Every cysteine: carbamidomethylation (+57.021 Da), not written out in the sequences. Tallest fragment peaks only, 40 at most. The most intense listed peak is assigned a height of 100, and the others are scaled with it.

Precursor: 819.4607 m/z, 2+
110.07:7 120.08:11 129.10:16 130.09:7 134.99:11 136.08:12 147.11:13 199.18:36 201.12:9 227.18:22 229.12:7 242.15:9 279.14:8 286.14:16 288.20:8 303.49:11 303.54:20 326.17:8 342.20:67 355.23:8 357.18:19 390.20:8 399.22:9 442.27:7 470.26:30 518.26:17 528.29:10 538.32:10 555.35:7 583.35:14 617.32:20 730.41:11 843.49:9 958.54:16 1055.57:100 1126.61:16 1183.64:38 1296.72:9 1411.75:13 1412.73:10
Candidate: LLDLGAPDIIVQNEK (high, 99%)
Modifications: none
Precursor mass error: +2.0 ppm
Matched intensity: 77%
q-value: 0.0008
Measured neutral mass: 1636.907 Da
Residues the ladder does not order: P7-D8, N13-E14
Matched peaks: y1 (147.11) | y3 (390.20) | y4 (518.26) | y5 (617.32) | y6 (730.41) | y7 (843.49) | y9 (1055.57) | y9^2 (528.29) | y10 (1126.61) | y11 (1183.64) | y12 (1296.72) | y13 (1411.75) | b2 (227.18) | b3 (342.20) | b6 (583.35) | y1-H2O (129.10) | y1-NH3 (130.09) | a2 (199.18) | a6 (555.35) | internal-LD-CO (201.12) | internal-LD (229.12) | internal-LGA (242.15) | internal-DLG (286.14) | internal-PDI (326.17) | internal-DLGA (357.18) | internal-LDLG (399.22) | internal-PDIIV (538.32)

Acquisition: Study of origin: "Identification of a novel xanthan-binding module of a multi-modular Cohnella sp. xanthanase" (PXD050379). The sample was prepared from Cohnella sp. Culture supernatants in LDS buffer, short NuPAGE run, in-gel trypsin digestion; nanoLC C18 110 min gradient on Q Exactive HF-X, positive DDA HCD; MaxQuant LFQ. The peptides result from digestion with trypsin. Fragmented by HCD.